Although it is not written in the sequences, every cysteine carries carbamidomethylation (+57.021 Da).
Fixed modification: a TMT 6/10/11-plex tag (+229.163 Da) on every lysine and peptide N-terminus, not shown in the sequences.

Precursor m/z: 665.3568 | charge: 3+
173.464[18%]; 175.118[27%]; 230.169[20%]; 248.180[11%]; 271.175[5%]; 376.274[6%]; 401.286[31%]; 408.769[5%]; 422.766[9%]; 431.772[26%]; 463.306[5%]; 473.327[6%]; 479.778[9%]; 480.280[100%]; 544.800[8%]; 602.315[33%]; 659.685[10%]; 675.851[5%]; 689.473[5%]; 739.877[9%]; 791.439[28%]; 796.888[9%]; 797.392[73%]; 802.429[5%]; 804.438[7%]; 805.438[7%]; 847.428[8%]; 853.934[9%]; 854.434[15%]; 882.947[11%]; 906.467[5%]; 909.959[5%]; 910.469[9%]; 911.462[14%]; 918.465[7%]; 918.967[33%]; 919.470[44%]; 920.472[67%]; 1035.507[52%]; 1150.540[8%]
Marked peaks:
- 175.118: y1
- 401.286: y3
- 791.439: y6
- 906.467: y7
- 1035.507: y8
- 1150.540: y9
- 847.428: y12^2+
- 422.766: b4^2+
- 480.280: b5^2+
- 544.800: b6^2+
- 602.315: b7^2+
- 675.851: b8^2+
- 739.877: b9^2+
- 797.392: b10^2+
- 853.934: b11^2+
- 910.469: b12^2+
- 271.175: y2-NH3
- 659.685: p-NH3^3+
- 230.169: intact tag
- 854.434: b11^2+ isotope
Rank 1: AGKEN[Deamidated]EDFQDLLR
How sure: near certain, 99%
Modifications: deamidation on N5
Formula: C81[13C]8H142N20[15N]2O29
Intensity explained: 61%
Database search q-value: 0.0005
Organism: Chaetomium thermophilum
Measured neutral mass: 1993.049 Da
Residues the ladder does not order: G2-E4

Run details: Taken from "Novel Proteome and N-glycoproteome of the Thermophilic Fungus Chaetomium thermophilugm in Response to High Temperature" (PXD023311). Sample organism: Thermochaetoides thermophila. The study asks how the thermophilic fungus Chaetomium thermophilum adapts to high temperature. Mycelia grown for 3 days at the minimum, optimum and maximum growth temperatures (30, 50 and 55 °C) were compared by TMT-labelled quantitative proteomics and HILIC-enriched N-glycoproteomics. Experimental condition: strain: CGMCC 3.17990; material: mycelium; medium: CCM medium; time: 3 days growth; temperature: 30, 50 and 55 °C mixed in one TMT set; fraction: 6. Proteolytic enzyme: trypsin. For these measurements the instrument was Q Exactive Plus and fragmentation was done by HCD.